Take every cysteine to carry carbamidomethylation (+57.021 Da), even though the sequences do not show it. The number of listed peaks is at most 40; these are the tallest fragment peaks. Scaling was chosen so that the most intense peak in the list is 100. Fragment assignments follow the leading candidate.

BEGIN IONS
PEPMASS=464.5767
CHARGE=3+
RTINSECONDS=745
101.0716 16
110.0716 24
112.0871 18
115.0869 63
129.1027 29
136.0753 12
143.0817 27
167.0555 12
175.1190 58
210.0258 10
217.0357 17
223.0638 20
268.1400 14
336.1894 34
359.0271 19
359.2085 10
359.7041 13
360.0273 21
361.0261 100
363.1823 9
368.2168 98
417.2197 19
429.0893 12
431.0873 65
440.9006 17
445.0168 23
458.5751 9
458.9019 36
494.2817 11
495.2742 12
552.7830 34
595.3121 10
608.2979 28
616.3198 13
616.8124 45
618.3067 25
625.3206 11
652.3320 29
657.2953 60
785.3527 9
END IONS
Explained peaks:
y1+ +R: 175.1190
y3+ +YR: 494.2817
y5++ +QI: 368.2168
y9++: 625.3206
y10+++ +A: 440.9006
b2+ +AA: 143.0817
b6+: 657.2953
b7+ +Q: 785.3527
y5-NH3++: 359.7041
y6-NH3++: 417.2197
y8-NH3++: 552.7830
y9-H2O++: 616.3198
y9-NH3++: 616.8124
y10-NH3++: 652.3320
a2+: 115.0869
prec-H2O+++: 458.5751
prec-NH3+++: 458.9019
immonium Q: 101.0716
immonium R-NH3: 112.0871
immonium Y: 136.0753
Peptide call: AAQDRDQIYRR - 0.99
Mods: none | Molecular formula: C57H94N22O19 | Theoretical neutral mass: 1390.7066 Da | Intensity explained: 55% | Bonds covered: 6 of 10 | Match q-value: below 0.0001 | Protein: Transformer-2 protein homolog beta (TRA2B, P62995) | Position in protein: 252-262 | Observed mass: 1390.708 Da | Stretches of unproven order: Q3-D6, Y9-R10

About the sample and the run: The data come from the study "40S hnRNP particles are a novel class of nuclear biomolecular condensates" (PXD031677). Organism(s): Homo sapiens. The sample was digested using trypsin.